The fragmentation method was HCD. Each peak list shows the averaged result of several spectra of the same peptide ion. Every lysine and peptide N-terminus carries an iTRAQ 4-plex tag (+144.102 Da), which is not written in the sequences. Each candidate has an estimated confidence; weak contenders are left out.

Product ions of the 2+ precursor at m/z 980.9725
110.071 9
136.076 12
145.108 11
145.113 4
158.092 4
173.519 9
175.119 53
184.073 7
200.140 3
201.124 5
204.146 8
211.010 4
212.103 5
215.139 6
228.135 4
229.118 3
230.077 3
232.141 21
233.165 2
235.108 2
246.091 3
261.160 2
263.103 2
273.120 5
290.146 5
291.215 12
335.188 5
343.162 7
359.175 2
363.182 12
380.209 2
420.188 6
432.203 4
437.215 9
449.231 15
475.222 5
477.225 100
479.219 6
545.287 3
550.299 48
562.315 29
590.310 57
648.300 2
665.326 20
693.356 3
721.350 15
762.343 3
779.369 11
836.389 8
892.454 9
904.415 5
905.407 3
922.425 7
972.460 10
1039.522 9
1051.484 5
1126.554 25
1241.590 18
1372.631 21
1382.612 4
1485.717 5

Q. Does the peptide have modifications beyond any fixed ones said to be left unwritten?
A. Nope.

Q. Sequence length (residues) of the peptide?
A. Length: 15 residues.

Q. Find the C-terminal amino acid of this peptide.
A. R (arginine).

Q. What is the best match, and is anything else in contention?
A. SMNIMNSFINDIFDR
Certainty: 99%

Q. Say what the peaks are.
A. {"b3": 477.225, "b4": 590.310, "y1": 175.119, "y4": 550.299, "a4": 562.315, "y9": 1126.554, "b1": 232.141, "y5": 665.326, "a3": 449.231, "b5": 721.350, "b2": 363.182, "cleaved tag": 145.108, "y6": 779.369, "p-NH3++": 972.460, "y3": 437.215, "y8": 1039.522, "y7": 892.454, "a1": 204.146, "int IND": 343.162, "b7": 922.425, "y3-NH3": 420.188, "y2-NH3": 273.120, "b8-H2O": 1051.484, "b7-H2O": 904.415, "y2": 290.146, "a2": 335.188, "int DI-CO": 201.124, "y1-NH3": 158.092, "int NI": 228.135, "int DI": 229.118, "y6-NH3": 762.343, "b7-NH3": 905.407, "int NI-CO": 200.140, "int MN": 246.091, "int ND": 230.077, "a5": 693.356, "y5-NH3": 648.300, "int FI-CO": 233.165, "int FI": 261.160, "int MNI": 359.175, "int FD": 263.103, "int SF": 235.108}

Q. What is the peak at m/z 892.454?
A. The ion y7 gives the peak at m/z 892.454; it corresponds to the last 7 residues (INDIFDR), charge 1+.

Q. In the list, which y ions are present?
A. y1, y2, y3, y4, y5, y6, y7, y8 and y9.

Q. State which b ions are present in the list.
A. b1, b2, b3, b4, b5 and b7.